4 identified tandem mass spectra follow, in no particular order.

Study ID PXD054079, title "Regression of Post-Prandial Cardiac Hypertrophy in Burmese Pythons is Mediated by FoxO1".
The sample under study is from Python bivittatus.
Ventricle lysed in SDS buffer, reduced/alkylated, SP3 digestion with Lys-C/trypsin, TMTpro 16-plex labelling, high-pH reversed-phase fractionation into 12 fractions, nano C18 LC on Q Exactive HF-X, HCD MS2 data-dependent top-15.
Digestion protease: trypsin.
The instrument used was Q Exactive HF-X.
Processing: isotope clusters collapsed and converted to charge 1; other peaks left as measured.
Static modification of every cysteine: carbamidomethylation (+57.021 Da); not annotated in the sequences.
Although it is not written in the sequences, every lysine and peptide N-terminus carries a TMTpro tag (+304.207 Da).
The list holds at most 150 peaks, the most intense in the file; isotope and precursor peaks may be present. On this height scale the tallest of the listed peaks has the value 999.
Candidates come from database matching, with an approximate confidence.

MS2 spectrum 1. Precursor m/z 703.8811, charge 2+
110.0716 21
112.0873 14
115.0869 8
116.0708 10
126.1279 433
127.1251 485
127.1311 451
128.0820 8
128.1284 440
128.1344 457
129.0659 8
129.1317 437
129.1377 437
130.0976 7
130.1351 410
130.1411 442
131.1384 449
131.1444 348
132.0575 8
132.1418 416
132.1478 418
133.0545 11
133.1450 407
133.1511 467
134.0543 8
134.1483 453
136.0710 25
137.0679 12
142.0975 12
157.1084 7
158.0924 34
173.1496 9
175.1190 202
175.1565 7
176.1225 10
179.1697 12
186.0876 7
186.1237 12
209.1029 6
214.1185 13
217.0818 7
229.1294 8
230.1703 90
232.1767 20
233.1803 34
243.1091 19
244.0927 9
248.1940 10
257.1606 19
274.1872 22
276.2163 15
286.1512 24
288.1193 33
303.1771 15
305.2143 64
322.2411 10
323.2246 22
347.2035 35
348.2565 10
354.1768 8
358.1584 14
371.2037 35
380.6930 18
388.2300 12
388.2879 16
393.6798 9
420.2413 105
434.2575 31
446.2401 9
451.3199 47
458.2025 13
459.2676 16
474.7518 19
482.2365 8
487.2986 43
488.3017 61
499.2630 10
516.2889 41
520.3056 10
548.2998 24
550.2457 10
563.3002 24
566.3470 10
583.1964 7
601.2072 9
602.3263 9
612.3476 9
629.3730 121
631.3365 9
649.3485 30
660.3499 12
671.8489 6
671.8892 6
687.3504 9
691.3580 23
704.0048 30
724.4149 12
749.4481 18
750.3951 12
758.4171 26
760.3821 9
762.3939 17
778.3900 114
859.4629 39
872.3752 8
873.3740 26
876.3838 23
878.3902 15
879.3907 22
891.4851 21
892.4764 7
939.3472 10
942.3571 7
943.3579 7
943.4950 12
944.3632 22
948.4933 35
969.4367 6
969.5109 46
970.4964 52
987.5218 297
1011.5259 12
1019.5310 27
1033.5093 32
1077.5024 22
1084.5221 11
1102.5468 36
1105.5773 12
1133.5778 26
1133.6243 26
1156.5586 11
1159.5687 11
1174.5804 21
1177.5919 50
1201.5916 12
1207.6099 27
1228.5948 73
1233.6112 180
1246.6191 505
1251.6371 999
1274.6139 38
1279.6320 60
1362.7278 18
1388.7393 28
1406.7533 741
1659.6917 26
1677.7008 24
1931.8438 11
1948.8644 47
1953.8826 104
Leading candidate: DQTELGANVR [almost certain, 99%]
Modified residues: only the fixed ones | Elemental formula: C52[13C]7H100N16[15N]2O21 | Residues whose order the peaks leave open: none
Assigned peaks:
- imm. R-NH3, 112.0873
- tag reporter, 126.1279
- tag reporter, 127.1251
- tag reporter, 127.1311
- tag reporter, 128.1284
- tag reporter, 128.1344
- tag reporter, 129.1317
- tag reporter, 129.1377
- tag reporter, 130.1351
- tag reporter, 130.1411
- tag reporter, 131.1384
- tag reporter, 131.1444
- tag reporter, 132.1418
- tag reporter, 132.1478
- tag reporter, 133.1450
- tag reporter, 133.1511
- tag reporter, 134.1483
- y1-H2O, 157.1084
- y1-NH3, 158.0924
- y1, 175.1190
- y1 isotope, 176.1225
- internal GAN, 243.1091
- y2-NH3, 257.1606
- y2, 274.1872
- cleaved tag, 305.2143
- y3-NH3, 371.2037
- y3, 388.2300
- b1, 420.2413
- y4, 459.2676
- y5-NH3, 499.2630
- y5, 516.2889
- a2, 520.3056
- b2, 548.2998
- y6-NH3, 612.3476
- y6, 629.3730
- b3-H2O, 631.3365
- b3, 649.3485
- a4, 750.3951
- y7, 758.4171
- b4-H2O, 760.3821
- b4, 778.3900
- y8, 859.4629
- b6, 948.4933
- y9-H2O, 969.5109
- y9-NH3, 970.4964
- y9, 987.5218
- b7, 1019.5310
- a8, 1105.5773
- b8, 1133.5778
- precursor, 1406.7533

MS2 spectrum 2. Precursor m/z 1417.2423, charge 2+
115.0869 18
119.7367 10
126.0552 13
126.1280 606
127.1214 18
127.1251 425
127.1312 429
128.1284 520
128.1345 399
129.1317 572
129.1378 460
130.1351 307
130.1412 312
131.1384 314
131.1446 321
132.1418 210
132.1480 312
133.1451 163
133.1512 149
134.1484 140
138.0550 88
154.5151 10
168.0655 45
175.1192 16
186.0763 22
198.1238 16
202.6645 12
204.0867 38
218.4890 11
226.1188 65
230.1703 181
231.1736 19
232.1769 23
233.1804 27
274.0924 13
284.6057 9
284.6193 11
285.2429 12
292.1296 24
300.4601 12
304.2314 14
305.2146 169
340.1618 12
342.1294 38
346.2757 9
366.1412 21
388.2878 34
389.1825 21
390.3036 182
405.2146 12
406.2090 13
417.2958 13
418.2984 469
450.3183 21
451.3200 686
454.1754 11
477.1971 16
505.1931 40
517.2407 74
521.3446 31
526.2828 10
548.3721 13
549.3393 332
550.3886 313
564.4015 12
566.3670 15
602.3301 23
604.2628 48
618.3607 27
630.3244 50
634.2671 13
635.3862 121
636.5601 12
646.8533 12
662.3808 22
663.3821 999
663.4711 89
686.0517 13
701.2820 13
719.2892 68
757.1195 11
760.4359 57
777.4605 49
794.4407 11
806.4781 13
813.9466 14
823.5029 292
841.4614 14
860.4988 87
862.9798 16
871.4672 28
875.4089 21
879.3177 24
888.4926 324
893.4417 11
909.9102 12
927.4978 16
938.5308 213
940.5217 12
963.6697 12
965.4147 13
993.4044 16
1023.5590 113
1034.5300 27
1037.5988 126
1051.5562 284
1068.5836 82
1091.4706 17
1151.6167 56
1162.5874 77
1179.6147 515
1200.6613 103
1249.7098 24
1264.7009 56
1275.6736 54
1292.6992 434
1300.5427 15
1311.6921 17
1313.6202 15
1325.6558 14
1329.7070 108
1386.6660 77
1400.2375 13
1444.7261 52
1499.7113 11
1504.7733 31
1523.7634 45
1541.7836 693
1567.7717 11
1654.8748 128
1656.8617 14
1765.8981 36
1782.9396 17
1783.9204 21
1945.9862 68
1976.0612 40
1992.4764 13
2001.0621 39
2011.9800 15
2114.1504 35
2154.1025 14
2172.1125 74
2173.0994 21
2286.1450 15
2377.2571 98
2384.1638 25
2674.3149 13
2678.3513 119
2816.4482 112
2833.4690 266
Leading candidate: LMNPQYQLPDEYVDCIVK [almost certain, 99%]
Modified residues: only the fixed ones | Elemental formula: C115[13C]14H203N25[15N]4O37S2 | Residues whose order the peaks leave open: none
Assigned peaks:
- tag reporter, 126.1280
- tag reporter, 127.1214
- tag reporter, 127.1251
- tag reporter, 127.1312
- tag reporter, 128.1284
- tag reporter, 128.1345
- tag reporter, 129.1317
- tag reporter, 129.1378
- tag reporter, 130.1351
- tag reporter, 130.1412
- tag reporter, 131.1384
- tag reporter, 131.1446
- tag reporter, 132.1418
- tag reporter, 132.1480
- tag reporter, 133.1451
- tag reporter, 133.1512
- tag reporter, 134.1484
- internal PQ-CO, 198.1238
- internal PQ, 226.1188
- internal QY, 292.1296
- cleaved tag, 305.2146
- internal NPQ, 340.1618
- internal PDE, 342.1294
- internal PQY, 389.1825
- a1, 390.3036
- internal YQL, 405.2146
- b1, 418.2984
- y1, 451.3200
- internal PDEY, 505.1931
- internal PQYQ, 517.2407
- a2, 521.3446
- b2, 549.3393
- y2, 550.3886
- internal PDEYV, 604.2628
- internal PQYQL, 630.3244
- a3, 635.3862
- b3, 663.3821
- y3, 663.4711
- internal PDEYVD, 719.2892
- b4, 760.4359
- y4-NH3, 806.4781
- y4, 823.5029
- a5, 860.4988
- b5-NH3, 871.4672
- b5, 888.4926
- y5, 938.5308
- a6, 1023.5590
- b6-NH3, 1034.5300
- y6, 1037.5988
- b6, 1051.5562
- a7, 1151.6167
- b7-NH3, 1162.5874
- b7, 1179.6147
- y7, 1200.6613
- a8, 1264.7009
- b8-NH3, 1275.6736
- b8, 1292.6992
- y8-H2O, 1311.6921
- y8, 1329.7070
- y9, 1444.7261
- b10, 1504.7733
- y10-H2O, 1523.7634
- y10, 1541.7836
- y11, 1654.8748
- y12-NH3, 1765.8981
- y12, 1782.9396
- y12 isotope, 1783.9204
- y13, 1945.9862
- precursor, 2833.4690

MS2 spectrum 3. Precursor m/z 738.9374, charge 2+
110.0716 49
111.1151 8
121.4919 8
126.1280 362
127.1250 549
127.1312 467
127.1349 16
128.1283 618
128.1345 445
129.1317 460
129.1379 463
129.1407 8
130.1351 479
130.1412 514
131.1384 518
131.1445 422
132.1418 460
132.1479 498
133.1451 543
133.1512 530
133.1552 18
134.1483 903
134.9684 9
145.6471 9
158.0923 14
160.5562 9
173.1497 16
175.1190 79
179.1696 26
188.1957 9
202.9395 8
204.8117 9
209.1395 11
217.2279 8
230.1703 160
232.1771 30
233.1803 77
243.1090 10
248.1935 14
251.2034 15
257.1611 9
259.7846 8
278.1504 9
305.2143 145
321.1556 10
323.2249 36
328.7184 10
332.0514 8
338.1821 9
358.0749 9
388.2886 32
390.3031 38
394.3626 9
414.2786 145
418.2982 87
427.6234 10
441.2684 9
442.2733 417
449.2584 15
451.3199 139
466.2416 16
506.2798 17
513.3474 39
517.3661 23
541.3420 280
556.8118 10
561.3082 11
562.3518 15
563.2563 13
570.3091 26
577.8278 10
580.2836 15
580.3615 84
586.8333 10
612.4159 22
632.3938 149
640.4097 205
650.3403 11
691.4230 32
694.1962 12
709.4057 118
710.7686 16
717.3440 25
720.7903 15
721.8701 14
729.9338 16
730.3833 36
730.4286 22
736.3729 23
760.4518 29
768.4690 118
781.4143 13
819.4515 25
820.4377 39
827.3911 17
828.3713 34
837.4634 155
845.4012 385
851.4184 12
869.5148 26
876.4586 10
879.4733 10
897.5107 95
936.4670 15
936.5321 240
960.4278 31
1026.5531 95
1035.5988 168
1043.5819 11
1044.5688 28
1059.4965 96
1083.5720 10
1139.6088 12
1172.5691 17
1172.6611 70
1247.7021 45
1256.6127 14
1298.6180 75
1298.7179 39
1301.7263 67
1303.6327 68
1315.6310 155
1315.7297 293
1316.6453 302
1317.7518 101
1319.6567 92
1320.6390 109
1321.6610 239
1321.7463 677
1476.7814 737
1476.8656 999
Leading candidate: HVVQEEK [almost certain, 99%]
Modified residues: only the fixed ones | Elemental formula: C53[13C]14H111N13[15N]4O19 | Residues whose order the peaks leave open: none
Assigned peaks:
- imm. H, 110.0716
- tag reporter, 126.1280
- tag reporter, 127.1250
- tag reporter, 127.1312
- tag reporter, 127.1349
- tag reporter, 128.1283
- tag reporter, 128.1345
- tag reporter, 129.1317
- tag reporter, 129.1379
- tag reporter, 129.1407
- tag reporter, 130.1351
- tag reporter, 130.1412
- tag reporter, 131.1384
- tag reporter, 131.1445
- tag reporter, 132.1418
- tag reporter, 132.1479
- tag reporter, 133.1451
- tag reporter, 133.1512
- tag reporter, 133.1552
- tag reporter, 134.1483
- cleaved tag, 305.2143
- a1, 414.2786
- b1, 442.2733
- b5(2+), 449.2584
- y1, 451.3199
- a2, 513.3474
- b2, 541.3420
- y2-H2O, 562.3518
- y2, 580.3615
- a3, 612.4159
- b3, 640.4097
- y3, 709.4057
- precursor-H2O(2+), 729.9338
- precursor-NH3(2+), 730.4286
- b4, 768.4690
- y4-H2O, 819.4515
- y4-NH3, 820.4377
- y4, 837.4634
- a5, 869.5148
- b5, 897.5107
- y5, 936.5321
- b6, 1026.5531
- y6, 1035.5988
- precursor, 1476.8656

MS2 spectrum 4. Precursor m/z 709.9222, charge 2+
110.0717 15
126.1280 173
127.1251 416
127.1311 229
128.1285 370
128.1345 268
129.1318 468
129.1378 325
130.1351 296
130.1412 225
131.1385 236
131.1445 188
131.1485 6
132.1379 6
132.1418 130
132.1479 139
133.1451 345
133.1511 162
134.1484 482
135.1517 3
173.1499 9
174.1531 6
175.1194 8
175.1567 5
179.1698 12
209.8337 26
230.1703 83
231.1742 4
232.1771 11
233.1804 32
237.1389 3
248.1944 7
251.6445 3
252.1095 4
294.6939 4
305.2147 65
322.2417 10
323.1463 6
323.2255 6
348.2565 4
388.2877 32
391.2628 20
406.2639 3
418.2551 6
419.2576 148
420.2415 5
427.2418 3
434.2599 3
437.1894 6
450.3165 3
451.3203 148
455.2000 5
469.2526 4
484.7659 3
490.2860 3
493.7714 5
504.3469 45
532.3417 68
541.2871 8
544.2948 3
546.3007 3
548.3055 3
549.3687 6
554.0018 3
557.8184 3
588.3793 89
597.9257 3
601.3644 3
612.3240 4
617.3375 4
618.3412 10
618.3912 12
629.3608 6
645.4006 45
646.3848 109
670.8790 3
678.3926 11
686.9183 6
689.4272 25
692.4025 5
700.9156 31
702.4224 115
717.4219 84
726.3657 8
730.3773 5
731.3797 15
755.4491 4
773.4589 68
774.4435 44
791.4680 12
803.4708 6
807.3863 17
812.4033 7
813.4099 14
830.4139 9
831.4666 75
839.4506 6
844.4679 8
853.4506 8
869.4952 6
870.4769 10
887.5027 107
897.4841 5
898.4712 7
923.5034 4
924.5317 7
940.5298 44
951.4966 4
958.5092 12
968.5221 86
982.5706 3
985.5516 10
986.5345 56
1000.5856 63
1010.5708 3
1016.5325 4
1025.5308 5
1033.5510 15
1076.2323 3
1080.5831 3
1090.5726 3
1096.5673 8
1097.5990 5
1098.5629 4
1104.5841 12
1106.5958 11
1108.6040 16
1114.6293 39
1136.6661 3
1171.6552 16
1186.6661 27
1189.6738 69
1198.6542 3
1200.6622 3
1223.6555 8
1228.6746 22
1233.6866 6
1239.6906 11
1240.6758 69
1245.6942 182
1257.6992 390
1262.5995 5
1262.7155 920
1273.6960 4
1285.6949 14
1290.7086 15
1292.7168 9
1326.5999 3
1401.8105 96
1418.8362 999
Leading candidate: NINAGGHK [almost certain, 99%]
Modified residues: only the fixed ones | Elemental formula: C49[13C]14H105N15[15N]4O17 | Residues whose order the peaks leave open: none
Assigned peaks:
- imm. H, 110.0717
- tag reporter, 126.1280
- tag reporter, 127.1251
- tag reporter, 127.1311
- tag reporter, 128.1285
- tag reporter, 128.1345
- tag reporter, 129.1318
- tag reporter, 129.1378
- tag reporter, 130.1351
- tag reporter, 130.1412
- tag reporter, 131.1385
- tag reporter, 131.1445
- tag reporter, 131.1485
- tag reporter, 132.1379
- tag reporter, 132.1418
- tag reporter, 132.1479
- tag reporter, 133.1451
- tag reporter, 133.1511
- tag reporter, 134.1484
- tag reporter, 135.1517
- internal GGH, 252.1095
- cleaved tag, 305.2147
- internal AGGH, 323.1463
- a1, 391.2628
- b1, 419.2576
- y1, 451.3203
- b7(2+), 484.7659
- a2, 504.3469
- b2, 532.3417
- y2, 588.3793
- a3, 618.3912
- b3-NH3, 629.3608
- y3, 645.4006
- b3, 646.3848
- a4, 689.4272
- precursor-H2O(2+), 700.9156
- y4, 702.4224
- b4, 717.4219
- y5, 773.4589
- b5, 774.4435
- a6, 803.4708
- b6, 831.4666
- y6-NH3, 870.4769
- y6, 887.5027
- a7, 940.5298
- b7-NH3, 951.4966
- b7, 968.5221
- y7, 1000.5856
- precursor, 1418.8362